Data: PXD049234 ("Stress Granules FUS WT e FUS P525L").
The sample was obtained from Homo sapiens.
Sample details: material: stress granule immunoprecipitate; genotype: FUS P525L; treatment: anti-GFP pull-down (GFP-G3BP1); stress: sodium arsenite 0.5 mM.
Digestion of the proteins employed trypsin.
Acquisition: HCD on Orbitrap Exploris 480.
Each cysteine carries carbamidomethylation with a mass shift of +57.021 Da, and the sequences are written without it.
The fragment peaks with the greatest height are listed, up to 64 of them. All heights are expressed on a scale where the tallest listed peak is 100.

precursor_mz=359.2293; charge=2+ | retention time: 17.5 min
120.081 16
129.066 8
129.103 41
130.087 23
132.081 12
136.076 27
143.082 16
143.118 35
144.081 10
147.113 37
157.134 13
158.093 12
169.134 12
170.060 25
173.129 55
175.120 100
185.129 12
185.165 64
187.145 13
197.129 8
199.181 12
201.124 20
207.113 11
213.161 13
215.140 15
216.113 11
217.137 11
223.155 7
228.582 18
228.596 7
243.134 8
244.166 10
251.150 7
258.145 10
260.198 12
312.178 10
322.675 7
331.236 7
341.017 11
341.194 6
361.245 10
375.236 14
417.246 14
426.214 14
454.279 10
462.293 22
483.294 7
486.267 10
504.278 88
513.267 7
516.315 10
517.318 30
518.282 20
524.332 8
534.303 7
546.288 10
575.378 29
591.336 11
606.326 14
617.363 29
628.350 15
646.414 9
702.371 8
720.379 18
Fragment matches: 147.11 y1 +K, 260.20 y2 +L, 361.25 y3 +T, 462.29 y4 +T, 575.38 y5 +I, 646.41 y6 +A, 143.08 b2 +AA, 129.10 y1-H2O, 130.09 y1-NH3
What it could be:
  AAITTLK (high)
PTMs: none; Theoretical neutral mass: 716.4432 Da; Precursor error: +1.1 ppm; Share of listed intensity explained: 17%; Backbone bonds with an ion: 6 of 6; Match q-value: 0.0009; Species: Homo sapiens